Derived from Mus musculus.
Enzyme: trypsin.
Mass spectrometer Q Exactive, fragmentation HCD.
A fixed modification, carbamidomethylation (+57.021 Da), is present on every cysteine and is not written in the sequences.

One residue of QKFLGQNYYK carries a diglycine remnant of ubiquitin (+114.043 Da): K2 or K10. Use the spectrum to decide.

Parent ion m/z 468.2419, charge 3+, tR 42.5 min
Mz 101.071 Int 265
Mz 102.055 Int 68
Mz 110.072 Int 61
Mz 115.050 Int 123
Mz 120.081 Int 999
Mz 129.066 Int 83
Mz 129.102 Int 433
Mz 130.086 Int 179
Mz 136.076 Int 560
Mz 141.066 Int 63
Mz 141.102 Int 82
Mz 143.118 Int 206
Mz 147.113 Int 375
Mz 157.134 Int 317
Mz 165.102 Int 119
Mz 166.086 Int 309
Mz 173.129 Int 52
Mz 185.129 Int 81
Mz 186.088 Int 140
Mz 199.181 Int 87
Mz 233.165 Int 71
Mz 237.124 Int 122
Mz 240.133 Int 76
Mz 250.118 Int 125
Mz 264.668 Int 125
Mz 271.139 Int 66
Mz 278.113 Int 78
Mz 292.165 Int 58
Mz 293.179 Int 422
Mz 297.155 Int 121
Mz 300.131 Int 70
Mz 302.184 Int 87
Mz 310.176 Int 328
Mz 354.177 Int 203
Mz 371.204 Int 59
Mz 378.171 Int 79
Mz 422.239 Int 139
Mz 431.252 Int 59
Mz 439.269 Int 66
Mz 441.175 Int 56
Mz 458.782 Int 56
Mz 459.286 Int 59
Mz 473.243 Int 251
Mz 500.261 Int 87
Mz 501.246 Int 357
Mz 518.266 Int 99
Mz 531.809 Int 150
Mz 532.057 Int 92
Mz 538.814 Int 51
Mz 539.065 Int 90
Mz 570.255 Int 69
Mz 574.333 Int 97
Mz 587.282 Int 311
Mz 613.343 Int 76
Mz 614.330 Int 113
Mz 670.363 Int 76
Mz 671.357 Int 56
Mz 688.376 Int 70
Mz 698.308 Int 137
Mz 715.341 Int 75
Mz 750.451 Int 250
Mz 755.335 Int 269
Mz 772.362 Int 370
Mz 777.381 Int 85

On the basis of y1 at 147.113, y2 at 310.176 and y6 at 772.362, the site that fits is K2, not K10. The site is K2: QK(+114.04)FLGQNYYK.

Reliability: confident, 99%
Assignments: 120.081 is Imm-F; 136.076 is Imm-Y; 129.102 is y1-H2O; 147.113 is y1; 772.362 is y6; 501.246 is b3-NH3; 310.176 is y2; 587.282 is y4; 755.335 is y6-NH3; 101.071 is a1; 473.243 is y3; 354.177 is b2-NH3; 130.086 is y1-NH3; 186.088 is int(GQ); 698.308 is y5-NH3; 250.118 is int(NY-CO); 237.124 is y3++; 614.330 is b4-NH3; 500.261 is b3-H2O; 378.171 is y6-NH3++; 278.113 is int(NY); 613.343 is b4-H2O; 670.363 is b5-H2O; 715.341 is y5; 300.131 is int(GQN); 688.376 is b5; 570.255 is y4-NH3; 371.204 is b2; 292.165 is y2-H2O; 671.357 is b5-NH3; 441.175 is int(NYY)